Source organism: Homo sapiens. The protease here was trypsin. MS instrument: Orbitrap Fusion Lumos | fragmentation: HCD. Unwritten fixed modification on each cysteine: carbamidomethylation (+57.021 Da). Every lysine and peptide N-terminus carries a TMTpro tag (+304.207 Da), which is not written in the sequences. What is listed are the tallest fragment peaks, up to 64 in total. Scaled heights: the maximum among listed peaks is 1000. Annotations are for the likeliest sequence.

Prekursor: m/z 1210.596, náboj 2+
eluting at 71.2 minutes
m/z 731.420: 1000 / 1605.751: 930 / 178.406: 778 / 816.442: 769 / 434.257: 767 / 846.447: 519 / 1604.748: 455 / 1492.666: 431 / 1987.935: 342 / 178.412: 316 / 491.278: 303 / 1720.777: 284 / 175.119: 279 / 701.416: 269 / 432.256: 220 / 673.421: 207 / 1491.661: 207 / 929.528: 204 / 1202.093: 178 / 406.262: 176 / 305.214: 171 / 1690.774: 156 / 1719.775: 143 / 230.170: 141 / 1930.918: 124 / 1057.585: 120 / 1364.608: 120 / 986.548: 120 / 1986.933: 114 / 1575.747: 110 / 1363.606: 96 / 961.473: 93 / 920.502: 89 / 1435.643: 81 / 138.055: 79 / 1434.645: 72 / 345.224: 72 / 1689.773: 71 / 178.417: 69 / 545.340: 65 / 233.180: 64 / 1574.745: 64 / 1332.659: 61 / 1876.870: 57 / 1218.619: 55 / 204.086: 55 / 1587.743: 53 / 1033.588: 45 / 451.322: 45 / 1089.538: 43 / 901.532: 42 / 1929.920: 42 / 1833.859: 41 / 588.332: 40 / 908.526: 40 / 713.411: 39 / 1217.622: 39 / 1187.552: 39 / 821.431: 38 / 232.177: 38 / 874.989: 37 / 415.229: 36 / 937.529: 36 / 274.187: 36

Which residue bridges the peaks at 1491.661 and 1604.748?
The two peaks differ by 113.087; this matches leucine or isoleucine (L/I), residue mass 113.084.

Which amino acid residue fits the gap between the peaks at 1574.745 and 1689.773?
The residue mass of aspartate (D) is 115.027, which matches the gap of 115.028.

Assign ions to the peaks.
- 175.119: y(1)+ +R
- 274.187: y(2)+ +V
- 345.224: y(3)+ +A
- 432.256: y(4)+ +S
- 545.340: y(5)+ +I
- 731.420: y(6)+ +W
- 846.447: y(7)+ +D
- 961.473: y(8)+ +D
- 1089.538: y(9)+ +Q
- 1363.606: y(11)+ +CN
- 1434.645: y(12)+ +A
- 1491.661: y(13)+ +G
- 1604.748: y(14)+ +L
- 1719.775: y(15)+ +D
- 1929.920: y(17)+ +PI
- 1986.933: y(18)+ +G
- 434.257: b(1)+ +E
- 491.278: b(2)+ +G
- 588.332: b(3)+ +P
- 701.416: b(4)+ +I
- 816.442: b(5)+ +D
- 929.528: b(6)+ +L
- 986.548: b(7)+ +G
- 1057.585: b(8)+ +A
- 1217.622: b(9)+ +C
- 1574.745: b(12)+ +NQD
- 1689.773: b(13)+ +D
- 415.229: y(4)-NH3+
- 713.411: y(6)-H2O+
- 406.262: a(1)+
- 673.421: a(4)+
- 901.532: a(6)+
- 305.214: whole tag
- 1218.619: b(9)+ 13C
- 1364.608: y(11)+ 13C
- 1435.643: y(12)+ 13C
- 1575.747: b(12)+ 13C
- 1720.777: y(15)+ 13C

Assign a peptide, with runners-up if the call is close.
EGPIDLGACNQDDWISAVR [0.99]

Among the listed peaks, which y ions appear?
y1, y2, y3, y4, y5, y6, y7, y8, y9, y11, y12, y13, y14, y15, y17 and y18.

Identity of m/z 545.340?
m/z: 545.340 | Ion: y(5)+ | Description: the last 5 residues (ISAVR), charge 1+

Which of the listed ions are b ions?
b1, b2, b3, b4, b5, b6, b7, b8, b9, b12 and b13.